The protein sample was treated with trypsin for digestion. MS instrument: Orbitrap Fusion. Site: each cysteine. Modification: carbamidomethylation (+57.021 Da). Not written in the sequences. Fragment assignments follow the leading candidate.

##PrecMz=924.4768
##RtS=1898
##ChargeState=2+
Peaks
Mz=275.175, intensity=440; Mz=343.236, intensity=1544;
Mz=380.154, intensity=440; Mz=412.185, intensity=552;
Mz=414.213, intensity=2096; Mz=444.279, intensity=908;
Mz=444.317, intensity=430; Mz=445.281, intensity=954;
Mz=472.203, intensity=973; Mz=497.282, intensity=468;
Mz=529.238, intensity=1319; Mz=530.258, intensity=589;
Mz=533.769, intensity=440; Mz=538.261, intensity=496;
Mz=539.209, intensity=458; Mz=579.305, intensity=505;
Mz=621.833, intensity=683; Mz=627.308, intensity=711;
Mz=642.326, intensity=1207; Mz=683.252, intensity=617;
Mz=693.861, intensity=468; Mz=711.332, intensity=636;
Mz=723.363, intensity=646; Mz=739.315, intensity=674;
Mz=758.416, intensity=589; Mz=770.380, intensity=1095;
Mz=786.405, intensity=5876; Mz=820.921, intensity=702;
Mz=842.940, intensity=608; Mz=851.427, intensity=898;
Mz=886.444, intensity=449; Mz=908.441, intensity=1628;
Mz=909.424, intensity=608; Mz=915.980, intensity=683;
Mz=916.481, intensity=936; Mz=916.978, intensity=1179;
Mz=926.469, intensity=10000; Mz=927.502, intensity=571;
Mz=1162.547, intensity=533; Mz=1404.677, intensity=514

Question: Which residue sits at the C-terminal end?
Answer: Residue: lysine (K).

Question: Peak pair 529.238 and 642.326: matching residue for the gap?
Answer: Peak-to-peak difference 113.088; matches leucine or isoleucine (L/I), residue mass 113.084.

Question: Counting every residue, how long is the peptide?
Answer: Length: 15 residues.

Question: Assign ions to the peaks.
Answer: 343.236 -> y3, 444.279 -> y4, 786.405 -> y13^2, 842.940 -> y14^2, 414.213 -> b3, 529.238 -> b4, 642.326 -> b5, 770.380 -> b6, 1404.677 -> b11, 851.427 -> b14^2, 472.203 -> int. DLQD

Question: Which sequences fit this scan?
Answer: YIHDLQDYIKDTPVK
Estimated probability: 99%

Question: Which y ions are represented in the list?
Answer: y3, y4, y13 and y14.